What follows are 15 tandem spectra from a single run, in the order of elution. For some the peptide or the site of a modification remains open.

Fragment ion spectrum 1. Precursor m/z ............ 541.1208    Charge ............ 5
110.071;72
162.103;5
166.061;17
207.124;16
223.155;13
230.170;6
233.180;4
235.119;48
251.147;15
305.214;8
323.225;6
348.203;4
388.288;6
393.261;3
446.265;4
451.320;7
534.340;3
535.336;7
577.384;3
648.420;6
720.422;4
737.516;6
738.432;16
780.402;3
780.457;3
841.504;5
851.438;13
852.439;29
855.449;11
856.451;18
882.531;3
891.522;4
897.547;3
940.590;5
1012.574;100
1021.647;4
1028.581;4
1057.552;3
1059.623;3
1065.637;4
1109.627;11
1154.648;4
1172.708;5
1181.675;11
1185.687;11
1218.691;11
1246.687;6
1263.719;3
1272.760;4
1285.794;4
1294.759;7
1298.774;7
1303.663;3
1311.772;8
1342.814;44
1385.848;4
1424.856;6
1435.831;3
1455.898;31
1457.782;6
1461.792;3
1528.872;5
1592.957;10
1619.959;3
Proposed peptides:
1. [TMTpro]-K[TMTpro]C[Carbamidomethyl]DPHIGLLHR[Dimethyl]GTEK[TMTpro] 0.90
Identified fragments: 1012.574: b3, 110.071: Imm-H, 235.119: int(PH), 1342.814: y9, 1455.898: y10, 738.432: y4, 207.124: int(PH-CO), 1218.691: a5, 1109.627: b4, 1592.957: y11, 305.214: intact tag, 451.320: y1, 1246.687: b5, 737.516: b1, 1172.708: y7, 1285.794: y8, 720.422: y4-H2O, 348.203: int(PHI), 1059.623: y6, 897.547: b2

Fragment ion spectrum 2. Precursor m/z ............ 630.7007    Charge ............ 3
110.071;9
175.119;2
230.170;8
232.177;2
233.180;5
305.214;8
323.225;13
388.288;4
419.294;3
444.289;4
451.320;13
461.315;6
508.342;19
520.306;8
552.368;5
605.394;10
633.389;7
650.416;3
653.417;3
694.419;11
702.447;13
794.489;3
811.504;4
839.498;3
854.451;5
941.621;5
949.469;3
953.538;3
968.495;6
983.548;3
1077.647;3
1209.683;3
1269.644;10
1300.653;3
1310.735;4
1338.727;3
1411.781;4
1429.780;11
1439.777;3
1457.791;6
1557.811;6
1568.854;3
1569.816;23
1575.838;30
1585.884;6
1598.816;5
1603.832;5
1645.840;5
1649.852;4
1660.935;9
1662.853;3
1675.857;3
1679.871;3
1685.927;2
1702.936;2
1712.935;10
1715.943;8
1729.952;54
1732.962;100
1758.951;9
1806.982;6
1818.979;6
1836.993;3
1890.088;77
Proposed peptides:
1. [TMTpro]-RPPGVLH[Oxidation]C[Carbamidomethyl]TTK[TMTpro] 0.35
2. anything else 0.65
Identified fragments: 1890.088: precursor, 451.320: y1, 1429.780: y10, 110.071: Imm-H, 305.214: intact tag, 461.315: b1, 552.368: y2, 1411.781: y10-H2O, 1310.735: a9, 811.504: b5, 794.489: b5-NH3, 1077.647: b7, 1439.777: b10, 949.469: y5-NH3, 1338.727: b9, 653.417: y3

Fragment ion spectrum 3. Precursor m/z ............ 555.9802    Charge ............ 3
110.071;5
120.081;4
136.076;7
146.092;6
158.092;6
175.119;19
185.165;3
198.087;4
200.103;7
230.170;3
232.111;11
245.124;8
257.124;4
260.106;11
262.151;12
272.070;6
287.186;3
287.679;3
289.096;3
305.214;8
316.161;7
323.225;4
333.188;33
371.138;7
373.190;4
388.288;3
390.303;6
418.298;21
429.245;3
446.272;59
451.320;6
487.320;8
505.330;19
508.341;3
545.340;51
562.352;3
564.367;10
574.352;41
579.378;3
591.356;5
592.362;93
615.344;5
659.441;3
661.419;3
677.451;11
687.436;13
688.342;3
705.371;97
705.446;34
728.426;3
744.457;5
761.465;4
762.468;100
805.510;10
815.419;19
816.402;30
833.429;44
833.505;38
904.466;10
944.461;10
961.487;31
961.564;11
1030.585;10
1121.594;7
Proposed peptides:
1. [TMTpro]-LSSLGAQC[Carbamidomethyl]VIASR 0.99
Identified fragments: 762.468: b5, 705.371: y6, 592.362: b3, 446.272: y4, 545.340: y5, 833.429: y7, 574.352: b3-H2O, 833.505: b6, 705.446: b4, 333.188: y3, 961.487: y9, 816.402: y7-NH3, 418.298: b1, 815.419: y7-H2O, 175.119: y1, 505.330: b2, 687.436: b4-H2O, 262.151: y2, 677.451: a4, 961.564: b7, 232.111: int(C[Carbamidomethyl]V-CO), 260.106: int(C[Carbamidomethyl]V), 944.461: y9-NH3, 904.466: y8, 805.510: a6, 564.367: a3, 305.214: intact tag, 245.124: y2-NH3, 487.320: b2-H2O, 1121.594: b8, 200.103: int(AQ), 316.161: y3-NH3, 158.092: y1-NH3, 390.303: a1, 744.457: b5-H2O, 373.190: int(C[Carbamidomethyl]VI), 257.124: int(GAQ), 429.245: y4-NH3, 289.096: int(QC[Carbamidomethyl]), 688.342: y6-NH3

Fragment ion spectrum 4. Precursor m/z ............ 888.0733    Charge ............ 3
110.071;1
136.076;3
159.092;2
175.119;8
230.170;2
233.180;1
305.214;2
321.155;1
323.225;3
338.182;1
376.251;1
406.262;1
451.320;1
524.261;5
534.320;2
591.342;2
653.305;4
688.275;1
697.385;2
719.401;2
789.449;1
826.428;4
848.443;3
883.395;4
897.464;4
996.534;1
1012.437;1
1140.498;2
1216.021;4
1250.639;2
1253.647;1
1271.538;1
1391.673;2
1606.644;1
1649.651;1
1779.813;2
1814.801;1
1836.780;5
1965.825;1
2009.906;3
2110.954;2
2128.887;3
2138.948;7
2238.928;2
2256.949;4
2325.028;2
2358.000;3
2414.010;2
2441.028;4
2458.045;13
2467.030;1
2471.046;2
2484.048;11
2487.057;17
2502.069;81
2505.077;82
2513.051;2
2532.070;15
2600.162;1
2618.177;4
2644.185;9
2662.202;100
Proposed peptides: unassigned

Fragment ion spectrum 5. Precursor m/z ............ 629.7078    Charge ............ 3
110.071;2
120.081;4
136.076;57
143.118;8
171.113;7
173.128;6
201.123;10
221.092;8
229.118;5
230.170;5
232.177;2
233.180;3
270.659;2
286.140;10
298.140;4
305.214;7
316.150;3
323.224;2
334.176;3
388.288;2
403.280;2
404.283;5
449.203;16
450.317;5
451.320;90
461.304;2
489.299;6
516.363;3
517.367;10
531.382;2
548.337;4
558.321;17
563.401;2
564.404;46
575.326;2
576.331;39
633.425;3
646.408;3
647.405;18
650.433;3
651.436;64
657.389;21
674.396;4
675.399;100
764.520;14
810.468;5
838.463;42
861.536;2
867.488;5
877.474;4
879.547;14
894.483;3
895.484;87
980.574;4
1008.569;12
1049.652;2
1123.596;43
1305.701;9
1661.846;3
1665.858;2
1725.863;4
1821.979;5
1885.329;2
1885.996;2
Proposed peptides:
1. [TMTpro]-PSSVYGLDLSIK[TMTpro] 0.99
Identified fragments: 675.399: b4, 451.320: y1, 895.484: b6, 651.436: y3, 136.076: Imm-Y, 564.404: y2, 1123.596: b8, 838.463: b5, 576.331: b3, 657.389: b4-H2O, 647.405: a4, 558.321: b3-H2O, 449.203: int(YGLD), 879.547: y5, 764.520: y4, 1008.569: b7, 201.123: int(LS), 286.140: int(GLD), 1305.701: b10-H2O, 143.118: int(GL-CO), 221.092: int(YG), 305.214: intact tag, 171.113: int(GL), 173.128: int(LS-CO), 489.299: b2, 229.118: int(LD), 810.468: a5, 867.488: a6, 298.140: int(DLS-H2O), 980.574: a7, 548.337: a3, 877.474: b6-H2O, 633.425: y3-H2O, 334.176: int(YGL), 316.150: int(DLS), 861.536: y5-H2O, 1049.652: y7, 461.304: a2

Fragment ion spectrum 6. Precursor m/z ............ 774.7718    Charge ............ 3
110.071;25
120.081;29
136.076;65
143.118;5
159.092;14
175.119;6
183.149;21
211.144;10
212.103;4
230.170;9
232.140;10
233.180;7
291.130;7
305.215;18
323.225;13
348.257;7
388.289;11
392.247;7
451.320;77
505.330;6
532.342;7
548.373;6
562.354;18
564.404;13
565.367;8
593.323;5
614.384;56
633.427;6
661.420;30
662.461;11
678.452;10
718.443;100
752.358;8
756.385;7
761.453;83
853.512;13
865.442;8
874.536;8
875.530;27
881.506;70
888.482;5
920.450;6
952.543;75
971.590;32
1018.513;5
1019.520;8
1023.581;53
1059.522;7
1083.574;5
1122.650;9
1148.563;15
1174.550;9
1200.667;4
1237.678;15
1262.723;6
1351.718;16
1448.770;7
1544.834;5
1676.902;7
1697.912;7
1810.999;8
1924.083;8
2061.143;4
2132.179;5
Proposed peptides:
1. [TMTpro]-SLGVGYAAVDNPIFYK[TMTpro] 0.99
Identified fragments: 718.443: b5, 761.453: y3, 451.320: y1, 952.543: b7, 881.506: b6, 136.076: Imm-Y, 614.384: y2, 1023.581: b8, 971.590: y5, 661.420: b4, 120.081: Imm-F, 183.149: int(PI-CO), 305.215: intact tag, 562.354: b3, 1351.718: b11, 1237.678: b10, 853.512: a6, 211.144: int(PI), 1122.650: b9, 874.536: y4, 1448.770: b12, 392.247: b1, 505.330: b2, 633.427: a4, 1544.834: b13-NH3, 212.103: int(NP), 1200.667: y7

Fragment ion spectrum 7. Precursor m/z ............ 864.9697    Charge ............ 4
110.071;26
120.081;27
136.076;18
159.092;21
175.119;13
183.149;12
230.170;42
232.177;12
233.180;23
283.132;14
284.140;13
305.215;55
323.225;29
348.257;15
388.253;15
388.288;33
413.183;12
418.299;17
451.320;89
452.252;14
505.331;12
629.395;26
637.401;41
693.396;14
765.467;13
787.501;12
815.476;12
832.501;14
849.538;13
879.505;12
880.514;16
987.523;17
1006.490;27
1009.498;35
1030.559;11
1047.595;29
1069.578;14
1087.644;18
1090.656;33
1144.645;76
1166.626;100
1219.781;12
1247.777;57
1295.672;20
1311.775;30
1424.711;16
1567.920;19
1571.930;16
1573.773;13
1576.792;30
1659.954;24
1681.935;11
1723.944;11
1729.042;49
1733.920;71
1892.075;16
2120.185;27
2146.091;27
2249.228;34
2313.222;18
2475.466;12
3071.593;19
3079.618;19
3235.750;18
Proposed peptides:
1. [TMTpro]-M[Oxidation]LQWK[TMTpro]PWEPLVEEPPANQWK[TMTpro] with a sodium ion in place of a proton (+21.982 Da); the site is not settled 0.90
Identified fragments: 451.320: y1, 1144.645: y7, 1733.920: y12, 1247.777: b5-CH4SO, 305.215: intact tag, 637.401: y2, 2249.228: b13-CH4SO, 1311.775: b5, 1047.595: y6, 2146.091: y15, 629.395: b3-CH4SO, 1659.954: b8-CH4SO, 159.092: Imm-W, 1295.672: y8, 2313.222: b13, 1424.711: y9, 452.252: b1, 693.396: b3, 765.467: y3, 815.476: b4-CH4SO, 413.183: int(PWE), 879.505: y4, 1723.944: b8, 1030.559: y6-NH3

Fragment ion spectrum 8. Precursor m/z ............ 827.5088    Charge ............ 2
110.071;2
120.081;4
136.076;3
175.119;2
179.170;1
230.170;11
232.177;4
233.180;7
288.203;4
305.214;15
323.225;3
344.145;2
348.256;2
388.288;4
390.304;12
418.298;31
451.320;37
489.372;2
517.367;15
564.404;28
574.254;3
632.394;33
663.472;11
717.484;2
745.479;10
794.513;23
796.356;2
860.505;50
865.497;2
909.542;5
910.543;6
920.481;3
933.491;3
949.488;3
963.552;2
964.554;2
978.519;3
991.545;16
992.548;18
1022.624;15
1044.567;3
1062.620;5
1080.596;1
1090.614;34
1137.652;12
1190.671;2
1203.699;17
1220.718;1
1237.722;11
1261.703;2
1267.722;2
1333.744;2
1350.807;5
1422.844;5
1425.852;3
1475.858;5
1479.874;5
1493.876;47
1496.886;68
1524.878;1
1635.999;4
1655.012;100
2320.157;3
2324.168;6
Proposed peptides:
1. [TMTpro]-LVDLDMVLK[TMTpro] 0.99
Identified fragments: 860.505: b5, 451.320: y1, 1090.614: b7, 632.394: b3, 418.298: b1, 564.404: y2, 794.513: y4, 992.548: b6 13C, 1203.699: b8, 991.545: b6, 517.367: b2, 1022.624: y6, 305.214: intact tag, 1137.652: y7, 390.304: a1, 663.472: y3, 745.479: b4, 1062.620: a7, 909.542: y5, 344.145: int(DLD), 489.372: a2, 717.484: a4, 964.554: a6 13C, 963.552: a6

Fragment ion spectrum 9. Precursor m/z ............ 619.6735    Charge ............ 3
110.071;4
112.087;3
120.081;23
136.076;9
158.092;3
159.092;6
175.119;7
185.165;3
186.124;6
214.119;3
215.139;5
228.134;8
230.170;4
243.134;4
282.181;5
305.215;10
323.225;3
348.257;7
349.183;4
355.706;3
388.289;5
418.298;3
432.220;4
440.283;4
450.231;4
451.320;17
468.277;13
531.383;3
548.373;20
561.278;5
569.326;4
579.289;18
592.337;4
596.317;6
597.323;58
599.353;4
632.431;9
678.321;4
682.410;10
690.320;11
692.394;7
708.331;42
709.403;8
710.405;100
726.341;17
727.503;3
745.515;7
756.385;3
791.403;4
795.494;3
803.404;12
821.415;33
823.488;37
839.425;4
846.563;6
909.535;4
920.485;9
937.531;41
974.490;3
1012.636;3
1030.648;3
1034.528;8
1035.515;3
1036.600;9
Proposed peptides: no peptide assigned

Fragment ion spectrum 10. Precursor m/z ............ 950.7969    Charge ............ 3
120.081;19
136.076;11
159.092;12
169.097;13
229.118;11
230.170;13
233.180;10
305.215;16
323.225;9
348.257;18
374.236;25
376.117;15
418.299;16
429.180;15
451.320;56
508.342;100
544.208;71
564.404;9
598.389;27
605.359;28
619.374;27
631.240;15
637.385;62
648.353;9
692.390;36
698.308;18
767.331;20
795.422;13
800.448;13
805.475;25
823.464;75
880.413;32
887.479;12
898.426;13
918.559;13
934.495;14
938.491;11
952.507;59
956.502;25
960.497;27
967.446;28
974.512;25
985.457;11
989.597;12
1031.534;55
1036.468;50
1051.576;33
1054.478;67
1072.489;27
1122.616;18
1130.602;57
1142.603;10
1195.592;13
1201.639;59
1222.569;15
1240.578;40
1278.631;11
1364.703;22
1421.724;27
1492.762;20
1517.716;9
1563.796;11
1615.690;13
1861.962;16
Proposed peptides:
1. [TMTpro]-S[Phospho]PESLSSPAMEDLAVEWEGK[TMTpro] 0.98
Identified fragments: 508.342: y2, 823.464: y4, 544.208: int(PAMED), 1054.478: b7-H2O, 637.385: y3, 952.507: y5, 451.320: y1, 1240.578: b9, 1051.576: y6, 880.413: b5-H2O, 967.446: b6-H2O, 1072.489: b7, 619.374: y3-H2O, 974.512: b7-H3PO4, 767.331: b4-H2O, 698.308: b3, 1122.616: y7, 305.215: intact tag, 376.117: int(MED), 429.180: int(PAME), 1222.569: b9-H2O, 934.495: y5-H2O, 169.097: int(PA), 898.426: b5, 800.448: b5-H3PO4, 1615.690: b12, 159.092: Imm-W, 887.479: b6-H3PO4, 985.457: b6, 229.118: int(DL), 1142.603: b9-H3PO4, 1517.716: b12-H3PO4

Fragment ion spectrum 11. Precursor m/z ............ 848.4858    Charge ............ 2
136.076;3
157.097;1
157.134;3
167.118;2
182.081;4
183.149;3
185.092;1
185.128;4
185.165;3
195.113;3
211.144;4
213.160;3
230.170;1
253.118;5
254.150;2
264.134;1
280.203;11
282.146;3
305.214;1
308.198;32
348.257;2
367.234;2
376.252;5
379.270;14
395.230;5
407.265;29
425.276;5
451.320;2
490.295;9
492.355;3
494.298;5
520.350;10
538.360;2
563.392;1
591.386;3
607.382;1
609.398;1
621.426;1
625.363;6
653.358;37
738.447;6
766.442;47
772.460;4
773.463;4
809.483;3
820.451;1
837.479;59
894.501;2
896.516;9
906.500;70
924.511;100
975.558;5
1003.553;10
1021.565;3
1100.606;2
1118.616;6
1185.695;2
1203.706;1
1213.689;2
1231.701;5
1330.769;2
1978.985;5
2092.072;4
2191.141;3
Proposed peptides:
1. [TMTpro]-ANYLASPPLVIAY 0.99
Identified fragments: 924.511: b6, 906.500: b6-H2O, 837.479: b5, 766.442: b4, 653.358: b3, 308.198: int(PPL), 407.265: int(PPLV), 1003.553: b7-H2O, 520.350: int(PPLVI), 490.295: b2, 896.516: a6, 1118.616: b8, 625.363: a3, 738.447: a4, 395.230: int(SPPL), 376.252: b1, 253.118: y2, 1231.701: b9, 185.128: int(LA), 772.460: y7, 182.081: y1, 211.144: int(PL), 136.076: Imm-Y, 183.149: int(PL-CO), 157.134: int(LA-CO), 591.386: int(PPLVIA), 1021.565: b7, 195.113: int(PP), 282.146: int(SPP), 809.483: a5, 185.165: int(LV-CO), 213.160: int(LV), 1213.689: b9-H2O, 1330.769: b10, 167.118: int(PP-CO), 1100.606: b8-H2O, 348.257: a1, 305.214: intact tag, 185.092: int(SP), 1203.706: a9, 264.134: int(SPP-H2O), 820.451: b5-NH3, 157.097: int(SP-CO)

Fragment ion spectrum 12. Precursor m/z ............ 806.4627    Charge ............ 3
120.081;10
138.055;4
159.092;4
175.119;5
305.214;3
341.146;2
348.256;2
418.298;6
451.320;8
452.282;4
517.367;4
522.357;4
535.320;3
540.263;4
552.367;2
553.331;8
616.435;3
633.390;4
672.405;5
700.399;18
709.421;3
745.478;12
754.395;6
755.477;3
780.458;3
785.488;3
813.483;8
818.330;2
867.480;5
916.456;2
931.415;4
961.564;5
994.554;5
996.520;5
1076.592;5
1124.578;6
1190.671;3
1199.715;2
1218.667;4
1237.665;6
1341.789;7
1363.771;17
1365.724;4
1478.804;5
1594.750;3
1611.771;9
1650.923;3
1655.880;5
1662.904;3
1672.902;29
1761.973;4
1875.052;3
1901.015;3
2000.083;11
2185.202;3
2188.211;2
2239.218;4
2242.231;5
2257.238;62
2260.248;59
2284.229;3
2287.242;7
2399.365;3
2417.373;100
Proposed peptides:
1. [TMTpro]-IVVEPPDAAPFTVVLLAPSR plus a sodium ion in place of a proton (+21.982 Da), site not determined 0.90
Identified fragments: 2417.373: precursor, 1672.902: y16, 745.478: b4, 2000.083: y19, 120.081: Imm-F, 1341.789: y13, 418.298: b1, 1478.804: y14, 1076.592: b7, 1655.880: y16-NH3, 175.119: y1, 1761.973: b14, 1218.667: b9, 517.367: b2, 616.435: b3, 1901.015: y18, 1875.052: b15, 1662.904: b13, 305.214: intact tag, 755.477: y7, 1190.671: a9, 1199.715: y11

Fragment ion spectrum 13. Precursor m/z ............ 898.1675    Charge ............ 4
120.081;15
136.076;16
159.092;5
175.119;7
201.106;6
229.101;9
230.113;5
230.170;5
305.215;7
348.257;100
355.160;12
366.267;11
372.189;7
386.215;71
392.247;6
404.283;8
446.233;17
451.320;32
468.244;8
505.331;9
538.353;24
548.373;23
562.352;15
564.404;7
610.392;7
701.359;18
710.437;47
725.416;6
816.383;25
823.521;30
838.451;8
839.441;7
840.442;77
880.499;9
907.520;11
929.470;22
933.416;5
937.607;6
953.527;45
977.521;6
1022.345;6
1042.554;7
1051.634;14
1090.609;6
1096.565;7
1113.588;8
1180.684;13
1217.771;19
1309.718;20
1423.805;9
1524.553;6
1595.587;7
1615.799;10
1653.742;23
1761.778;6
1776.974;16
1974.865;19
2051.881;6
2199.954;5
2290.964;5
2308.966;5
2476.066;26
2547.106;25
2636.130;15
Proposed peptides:
1. [TMTpro]-SLGYDLPMVEEGEPDPEFEAILDTVDPNR, carrying a calcium ion in place of two protons (+37.947 Da) at an undetermined site 0.90
Identified fragments: 840.442: b5, 386.215: y3, 953.527: b6, 816.383: y7, 929.470: y8, 1974.865: b15, 701.359: y6, 136.076: Imm-Y, 120.081: Imm-F, 562.352: b3, 1615.799: y14, 505.331: b2, 1113.588: y10, 305.215: intact tag, 1042.554: y9, 175.119: y1, 1096.565: y10-NH3, 392.247: b1, 725.416: b4, 2051.881: y18, 933.416: y16++

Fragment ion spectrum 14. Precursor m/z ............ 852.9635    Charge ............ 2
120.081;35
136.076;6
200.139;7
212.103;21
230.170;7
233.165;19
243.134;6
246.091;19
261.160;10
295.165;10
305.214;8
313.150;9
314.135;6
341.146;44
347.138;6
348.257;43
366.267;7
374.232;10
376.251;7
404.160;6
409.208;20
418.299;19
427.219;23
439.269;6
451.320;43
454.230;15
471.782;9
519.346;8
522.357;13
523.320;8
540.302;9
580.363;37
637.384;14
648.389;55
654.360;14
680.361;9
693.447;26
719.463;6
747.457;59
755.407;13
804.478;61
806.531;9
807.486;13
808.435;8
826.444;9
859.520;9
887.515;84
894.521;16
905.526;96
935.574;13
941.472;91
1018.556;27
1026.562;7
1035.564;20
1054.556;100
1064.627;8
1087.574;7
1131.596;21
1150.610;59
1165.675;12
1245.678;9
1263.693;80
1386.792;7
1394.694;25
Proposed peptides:
1. [TMTpro]-ITEVGTMNLFLY 0.99
Identified fragments: 905.526: b6, 887.515: b6-H2O, 1263.693: b9, 804.478: b5, 747.457: b4, 1150.610: b8, 648.389: b3, 120.081: Imm-F, 1018.556: b7-H2O, 246.091: int(MN), 233.165: int(LF-CO), 418.299: b1, 295.165: y2, 261.160: int(LF), 1245.678: b9-H2O, 305.214: intact tag, 519.346: b2, 347.138: int(TMN), 404.160: int(GTMN), 719.463: a4, 136.076: Imm-Y

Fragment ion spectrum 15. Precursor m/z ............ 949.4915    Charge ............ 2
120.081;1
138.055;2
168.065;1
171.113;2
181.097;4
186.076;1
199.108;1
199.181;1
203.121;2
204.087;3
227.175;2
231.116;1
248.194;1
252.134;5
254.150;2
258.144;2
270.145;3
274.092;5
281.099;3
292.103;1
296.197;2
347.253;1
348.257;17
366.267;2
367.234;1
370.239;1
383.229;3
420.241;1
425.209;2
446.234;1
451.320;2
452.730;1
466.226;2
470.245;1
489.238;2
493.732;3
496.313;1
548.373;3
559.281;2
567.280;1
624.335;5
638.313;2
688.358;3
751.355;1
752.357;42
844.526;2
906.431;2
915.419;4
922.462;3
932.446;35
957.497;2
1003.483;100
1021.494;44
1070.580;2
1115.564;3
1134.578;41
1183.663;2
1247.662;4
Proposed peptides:
1. [TMTpro]-DM[Oxidation]ANPTALLLSAVMM 0.99
Identified fragments: 1003.483: b7-H2O, 1021.494: b7, 752.357: b4, 1134.578: b8, 932.446: b6-H2O, 252.134: int(PTA-H2O), 1247.662: b9, 181.097: int(PT-H2O), 688.358: b4-CH4SO, 383.229: int(PTAL), 281.099: y2, 270.145: int(PTA), 638.313: b3, 227.175: int(LL), 1070.580: b8-CH4SO, 258.144: int(SAV), 957.497: b7-CH4SO, 203.121: int(VM-CO), 171.113: int(AV), 1183.663: b9-CH4SO, 199.181: int(LL-CO), 496.313: int(PTALL), 199.108: int(PT), 567.280: b2, 420.241: b1, 231.116: int(VM)

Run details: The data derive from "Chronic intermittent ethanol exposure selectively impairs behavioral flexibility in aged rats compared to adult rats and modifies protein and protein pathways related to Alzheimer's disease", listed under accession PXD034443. Sample from Rattus norvegicus. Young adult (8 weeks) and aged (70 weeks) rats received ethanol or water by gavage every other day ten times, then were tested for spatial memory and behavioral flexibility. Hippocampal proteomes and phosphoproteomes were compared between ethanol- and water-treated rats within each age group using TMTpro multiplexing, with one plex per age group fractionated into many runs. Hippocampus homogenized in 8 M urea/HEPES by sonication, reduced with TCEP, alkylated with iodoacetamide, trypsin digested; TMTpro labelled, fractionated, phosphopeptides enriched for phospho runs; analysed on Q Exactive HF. Sample conditions: material: hippocampus; time: aged (70 weeks old at start); tmt mix: ethanol gavage and water gavage rats; fraction: 12. Protein cleavage by trypsin. Instrument: Q Exactive HF.